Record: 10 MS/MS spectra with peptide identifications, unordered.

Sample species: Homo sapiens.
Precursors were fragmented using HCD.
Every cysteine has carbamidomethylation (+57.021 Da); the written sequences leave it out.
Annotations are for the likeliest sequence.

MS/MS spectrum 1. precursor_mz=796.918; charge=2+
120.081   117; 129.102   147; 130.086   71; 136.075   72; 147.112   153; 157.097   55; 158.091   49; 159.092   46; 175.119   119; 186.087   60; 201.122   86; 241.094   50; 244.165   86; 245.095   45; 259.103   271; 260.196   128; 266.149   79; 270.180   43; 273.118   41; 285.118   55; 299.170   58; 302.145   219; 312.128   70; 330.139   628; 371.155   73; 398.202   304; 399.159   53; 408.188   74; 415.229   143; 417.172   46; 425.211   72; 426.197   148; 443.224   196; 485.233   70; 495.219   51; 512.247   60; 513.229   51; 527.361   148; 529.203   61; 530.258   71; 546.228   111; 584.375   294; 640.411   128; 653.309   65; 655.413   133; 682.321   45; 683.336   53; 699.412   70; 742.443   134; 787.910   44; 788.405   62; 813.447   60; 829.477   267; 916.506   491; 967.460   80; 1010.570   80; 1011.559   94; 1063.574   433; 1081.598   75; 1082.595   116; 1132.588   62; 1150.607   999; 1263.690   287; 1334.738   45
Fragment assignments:
- y1, 147.11
- y2, 260.20
- y6, 584.38
- y7, 655.41
- y8, 742.44
- y9, 829.48
- y10, 916.51
- y11, 1063.57
- y12, 1150.61
- y13, 1263.69
- y14, 1334.74
- b3, 259.10
- b4, 330.14
- b5, 443.22
- b6, 530.26
- y1-H2O, 129.10
- y1-NH3, 130.09
- y12-H2O, 1132.59
- b3-H2O, 241.09
- b4-H2O, 312.13
- b5-H2O, 425.21
- b5-NH3, 426.20
- b6-H2O, 512.25
- b6-NH3, 513.23
- a4, 302.15
- a5, 415.23
- precursor-H2O++, 787.91
- precursor-NH3++, 788.41
- int. NA-CO, 158.09
- int. NA, 186.09
- int. LS, 201.12
- int. SNA, 273.12
- int. NAL, 299.17
- imm(F), 120.08
Candidate sequences:
1) GSNALSFSSSAGPGLLK 99%
PTMs: none | Elemental formula: C69H113N19O24

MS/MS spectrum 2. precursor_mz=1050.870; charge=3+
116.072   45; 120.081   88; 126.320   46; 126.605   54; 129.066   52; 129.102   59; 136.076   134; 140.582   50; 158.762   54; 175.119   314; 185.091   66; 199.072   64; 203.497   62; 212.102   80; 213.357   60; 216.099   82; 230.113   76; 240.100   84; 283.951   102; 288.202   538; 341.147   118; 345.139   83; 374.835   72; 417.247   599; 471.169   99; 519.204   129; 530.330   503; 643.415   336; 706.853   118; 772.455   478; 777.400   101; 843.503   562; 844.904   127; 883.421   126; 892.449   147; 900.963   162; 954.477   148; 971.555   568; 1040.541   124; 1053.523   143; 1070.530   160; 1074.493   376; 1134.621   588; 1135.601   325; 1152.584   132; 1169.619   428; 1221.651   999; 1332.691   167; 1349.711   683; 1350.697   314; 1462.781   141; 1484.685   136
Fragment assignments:
- y1, 175.12
- y2, 288.20
- y3, 417.25
- y4, 530.33
- y5, 643.42
- y6, 772.46
- y7, 843.50
- y8, 971.56
- y9, 1134.62
- y10, 1221.65
- y11, 1349.71
- y12, 1462.78
- y18++, 1040.54
- b2, 230.11
- b10, 1169.62
- b16++, 900.96
- y11-NH3, 1332.69
- b2-H2O, 212.10
- b3-H2O, 341.15
- b4-NH3, 471.17
- b9-NH3, 1053.52
- b10-NH3, 1152.58
- b13-H2O++, 706.85
- b16-NH3++, 892.45
- int. QS, 216.10
- int. SEQ, 345.14
- imm(Y), 136.08
Candidate sequences:
1) QTEELNKQVVSSSEQLQSYQAEIIELR at M+1 85%
PTMs: none | Elemental formula: C134H221N37O50

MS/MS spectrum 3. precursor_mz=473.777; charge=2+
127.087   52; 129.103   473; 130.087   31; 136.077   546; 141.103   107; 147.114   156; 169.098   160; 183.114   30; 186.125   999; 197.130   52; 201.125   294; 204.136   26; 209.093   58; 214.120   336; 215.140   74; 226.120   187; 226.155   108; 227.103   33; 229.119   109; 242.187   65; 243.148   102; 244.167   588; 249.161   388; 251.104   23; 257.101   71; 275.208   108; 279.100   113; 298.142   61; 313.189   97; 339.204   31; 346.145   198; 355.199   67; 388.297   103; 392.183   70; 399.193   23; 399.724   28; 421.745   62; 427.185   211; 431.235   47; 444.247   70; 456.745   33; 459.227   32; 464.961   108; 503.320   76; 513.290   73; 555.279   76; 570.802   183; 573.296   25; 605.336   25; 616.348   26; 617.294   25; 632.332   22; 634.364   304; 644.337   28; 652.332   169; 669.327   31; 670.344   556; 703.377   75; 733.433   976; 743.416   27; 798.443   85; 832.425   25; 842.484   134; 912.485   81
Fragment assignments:
- y1, 147.11
- y2, 275.21
- y3, 388.30
- y4, 503.32
- y5, 634.36
- y6, 733.43
- b2, 214.12
- b3, 313.19
- y1-H2O, 129.10
- y1-NH3, 130.09
- y5-H2O, 616.35
- a2, 186.13
- int. VMD, 346.15
- int. VMDL, 459.23
Candidate sequences:
1) NVVMDLKK 99%
PTMs: none | Elemental formula: C41H75N11O12S

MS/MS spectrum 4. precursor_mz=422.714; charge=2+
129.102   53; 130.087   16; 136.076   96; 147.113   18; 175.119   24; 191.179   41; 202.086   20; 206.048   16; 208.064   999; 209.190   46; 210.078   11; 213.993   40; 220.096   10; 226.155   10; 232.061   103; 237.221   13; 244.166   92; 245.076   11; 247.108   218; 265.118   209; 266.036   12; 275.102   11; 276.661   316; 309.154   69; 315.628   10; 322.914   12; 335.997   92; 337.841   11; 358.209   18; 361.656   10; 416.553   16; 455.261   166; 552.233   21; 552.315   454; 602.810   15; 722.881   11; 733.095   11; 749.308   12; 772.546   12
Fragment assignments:
- y1, 147.11
- y2, 244.17
- y3, 358.21
- y4, 455.26
- y5, 552.32
- y5++, 276.66
- y1-H2O, 129.10
- y1-NH3, 130.09
- y2-H2O, 226.16
- b2-H2O, 275.10
- a2, 265.12
- int. PPN, 309.15
- imm(Y), 136.08
Candidate sequences:
1) EYPPNPK 99%
PTMs: none | Elemental formula: C39H57N9O12

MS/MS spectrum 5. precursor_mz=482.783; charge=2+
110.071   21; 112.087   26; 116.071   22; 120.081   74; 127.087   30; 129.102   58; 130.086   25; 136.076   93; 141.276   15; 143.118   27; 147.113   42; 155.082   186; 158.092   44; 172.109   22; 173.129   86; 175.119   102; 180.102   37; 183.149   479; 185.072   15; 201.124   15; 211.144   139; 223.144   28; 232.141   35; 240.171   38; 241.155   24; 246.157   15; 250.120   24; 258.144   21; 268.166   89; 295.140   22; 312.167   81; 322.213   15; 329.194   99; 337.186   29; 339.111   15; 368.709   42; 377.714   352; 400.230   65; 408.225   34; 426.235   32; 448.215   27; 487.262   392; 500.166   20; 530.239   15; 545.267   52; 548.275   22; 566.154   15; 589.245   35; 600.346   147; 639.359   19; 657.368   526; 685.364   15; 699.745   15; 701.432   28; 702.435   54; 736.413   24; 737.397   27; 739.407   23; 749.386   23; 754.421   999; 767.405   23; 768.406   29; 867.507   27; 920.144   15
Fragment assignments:
- y1, 175.12
- y2, 232.14
- y3, 329.19
- y4, 400.23
- y5, 487.26
- y6, 600.35
- y7, 657.37
- y8, 754.42
- y8++, 377.71
- y9, 867.51
- b2, 211.14
- y1-NH3, 158.09
- y3-NH3, 312.17
- y7-H2O, 639.36
- y8-H2O, 736.41
- y8-NH3, 737.40
- y8-H2O++, 368.71
- a2, 183.15
- int. PG-CO, 127.09
- int. PG, 155.08
- int. LS-CO, 173.13
- int. LS, 201.12
- int. GLS, 258.14
- int. LPG, 268.17
- int. PGLSA, 426.24
- imm(R-NH3), 112.09
Candidate sequences:
1) PLPGLSAPGR 99%
PTMs: none | Elemental formula: C43H73N13O12

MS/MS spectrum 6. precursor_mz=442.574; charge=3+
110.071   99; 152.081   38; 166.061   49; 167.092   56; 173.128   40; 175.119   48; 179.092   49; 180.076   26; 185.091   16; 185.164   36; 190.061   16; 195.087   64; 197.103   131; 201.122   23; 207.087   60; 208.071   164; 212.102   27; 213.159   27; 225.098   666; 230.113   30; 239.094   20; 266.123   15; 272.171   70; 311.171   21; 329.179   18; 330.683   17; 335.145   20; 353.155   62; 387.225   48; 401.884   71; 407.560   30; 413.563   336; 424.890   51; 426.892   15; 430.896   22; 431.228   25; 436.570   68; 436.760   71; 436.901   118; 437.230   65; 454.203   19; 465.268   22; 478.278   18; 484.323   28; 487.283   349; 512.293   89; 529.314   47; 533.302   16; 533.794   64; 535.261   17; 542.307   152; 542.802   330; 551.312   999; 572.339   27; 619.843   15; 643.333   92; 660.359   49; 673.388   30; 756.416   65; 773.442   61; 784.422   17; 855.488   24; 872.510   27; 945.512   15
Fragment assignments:
- y1, 175.12
- y2, 272.17
- y4, 529.31
- y5, 660.36
- y5++, 330.68
- y6, 773.44
- y6++, 387.23
- y7, 872.51
- y7++, 436.76
- y8++, 487.28
- y9++, 551.31
- y10++, 619.84
- y10+++, 413.56
- b2, 225.10
- b3, 353.16
- b4, 454.20
- y4-NH3, 512.29
- y5-NH3, 643.33
- y6-NH3, 756.42
- y7-NH3, 855.49
- y8-H2O++, 478.28
- y9-H2O++, 542.31
- y9-NH3++, 542.80
- b2-H2O, 207.09
- b3-H2O, 335.15
- b5-H2O, 535.26
- a2, 197.10
- precursor-H2O+++, 436.57
- precursor-NH3+++, 436.90
- int. TV-CO, 173.13
- int. VL-CO, 185.16
- int. TV, 201.12
- int. QT-H2O, 212.10
- int. VL, 213.16
- int. QT, 230.11
- int. HQ, 266.12
- int. QTV-H2O, 311.17
- int. QTV, 329.18
- imm(H), 110.07
Candidate sequences:
1) SHQTVLMTRPR 99%
PTMs: none | Elemental formula: C55H96N20O16S

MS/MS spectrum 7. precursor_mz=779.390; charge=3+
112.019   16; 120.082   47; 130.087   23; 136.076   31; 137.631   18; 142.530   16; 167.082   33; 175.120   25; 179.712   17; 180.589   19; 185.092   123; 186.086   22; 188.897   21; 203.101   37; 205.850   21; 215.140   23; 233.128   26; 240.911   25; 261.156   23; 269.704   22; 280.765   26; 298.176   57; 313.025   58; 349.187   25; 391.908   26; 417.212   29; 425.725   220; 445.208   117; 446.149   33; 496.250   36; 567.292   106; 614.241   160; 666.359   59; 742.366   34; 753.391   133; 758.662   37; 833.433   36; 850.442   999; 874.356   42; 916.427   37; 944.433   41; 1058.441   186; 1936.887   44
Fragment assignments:
- y1, 175.12
- y3, 349.19
- y4, 496.25
- y5, 567.29
- y6, 666.36
- y7, 753.39
- y8, 850.44
- y8++, 425.73
- b2, 203.10
- y8-NH3++, 417.21
- b2-H2O, 185.09
- b3-H2O, 298.18
- b7-H2O, 742.37
- int. TI, 215.14
- int. PSPY, 445.21
- int. PASEND, 614.24
- imm(F), 120.08
- imm(Y), 136.08
Candidate sequences:
1) TTIPSPYPASENDIPSVAFSSR 90%
PTMs: none | Elemental formula: C103H158N26O36

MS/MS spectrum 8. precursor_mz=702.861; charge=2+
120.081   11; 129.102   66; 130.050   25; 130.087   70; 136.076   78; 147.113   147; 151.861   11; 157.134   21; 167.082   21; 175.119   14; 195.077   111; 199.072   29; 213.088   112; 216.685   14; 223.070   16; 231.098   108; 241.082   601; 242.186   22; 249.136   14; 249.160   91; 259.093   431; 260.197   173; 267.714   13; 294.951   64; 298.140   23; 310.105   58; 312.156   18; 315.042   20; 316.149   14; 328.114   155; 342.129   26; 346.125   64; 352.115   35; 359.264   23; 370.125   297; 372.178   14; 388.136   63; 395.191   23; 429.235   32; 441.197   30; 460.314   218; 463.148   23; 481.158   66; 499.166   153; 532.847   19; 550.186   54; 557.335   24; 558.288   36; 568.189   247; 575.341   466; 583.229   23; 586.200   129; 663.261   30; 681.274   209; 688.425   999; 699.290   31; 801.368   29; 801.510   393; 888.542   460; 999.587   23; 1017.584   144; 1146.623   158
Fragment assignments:
- y1, 147.11
- y2, 260.20
- y3, 359.26
- y4, 460.31
- y5, 575.34
- y6, 688.43
- y7, 801.51
- y8, 888.54
- y9, 1017.58
- y10, 1146.62
- b2, 259.09
- b3, 388.14
- y1-H2O, 129.10
- y1-NH3, 130.09
- y2-H2O, 242.19
- y5-H2O, 557.34
- b2-H2O, 241.08
- b3-H2O, 370.13
- b4-H2O, 499.17
- b5-H2O, 586.20
- b6-H2O, 699.29
- a2, 231.10
- int. DTV-H2O, 298.14
- int. DTV, 316.15
- int. EES-H2O, 328.11
- int. EES, 346.13
- int. SILD, 429.24
Candidate sequences:
1) EEEESILDTVLK 99%
PTMs: none | Elemental formula: C60H101N13O25

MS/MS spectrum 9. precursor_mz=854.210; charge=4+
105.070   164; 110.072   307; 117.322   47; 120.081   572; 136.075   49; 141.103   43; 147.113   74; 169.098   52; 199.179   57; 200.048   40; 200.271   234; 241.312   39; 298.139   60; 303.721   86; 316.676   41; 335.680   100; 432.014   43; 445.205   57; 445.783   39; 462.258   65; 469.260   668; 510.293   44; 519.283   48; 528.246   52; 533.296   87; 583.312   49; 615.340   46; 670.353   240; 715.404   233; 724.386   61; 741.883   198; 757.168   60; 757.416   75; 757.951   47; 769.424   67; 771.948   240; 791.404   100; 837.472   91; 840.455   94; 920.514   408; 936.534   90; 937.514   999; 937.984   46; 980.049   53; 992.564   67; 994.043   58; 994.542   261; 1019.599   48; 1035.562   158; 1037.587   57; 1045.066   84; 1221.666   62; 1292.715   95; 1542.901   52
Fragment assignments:
- y1, 147.11
- y4, 462.26
- y5, 533.30
- y6, 670.35
- y6++, 335.68
- y7, 769.42
- y8, 840.46
- y9, 937.51
- y9++, 469.26
- y14++, 741.88
- y18++, 937.98
- y19++, 994.54
- y20++, 1045.07
- int. PA-CO, 141.10
- int. PA, 169.10
- int. PAE, 298.14
- imm(H), 110.07
- imm(F), 120.08
Candidate sequences:
1) NFKLLSHCLLVTLAAHLPAEFTPAVHASLDK 90%
PTMs: only the fixed ones | Elemental formula: C157H249N41O42S

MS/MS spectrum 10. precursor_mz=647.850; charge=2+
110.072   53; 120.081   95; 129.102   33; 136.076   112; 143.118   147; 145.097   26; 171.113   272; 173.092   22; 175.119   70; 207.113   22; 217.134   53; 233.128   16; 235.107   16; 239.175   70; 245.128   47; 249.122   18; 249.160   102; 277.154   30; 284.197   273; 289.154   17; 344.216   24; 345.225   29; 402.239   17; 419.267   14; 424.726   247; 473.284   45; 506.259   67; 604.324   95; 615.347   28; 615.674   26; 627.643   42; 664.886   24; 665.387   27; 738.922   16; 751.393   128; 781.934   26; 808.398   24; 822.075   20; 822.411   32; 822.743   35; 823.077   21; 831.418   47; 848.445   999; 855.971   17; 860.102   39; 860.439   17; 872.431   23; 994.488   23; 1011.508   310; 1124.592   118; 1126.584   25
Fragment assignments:
- y1, 175.12
- y3, 345.23
- y4, 473.28
- y5, 604.32
- y6, 751.39
- y7, 848.45
- y7++, 424.73
- y8, 1011.51
- y8++, 506.26
- y9, 1124.59
- b2, 171.11
- b3, 284.20
- y7-NH3, 831.42
- y8-NH3, 994.49
- a2, 143.12
- int. PF-CO, 217.13
- int. PF, 245.13
- int. IY-CO, 249.16
- int. IY, 277.15
- imm(F), 120.08
- imm(Y), 136.08
Candidate sequences:
1) AVIYPFMQGLR 99%
PTMs: none | Elemental formula: C61H95N15O14S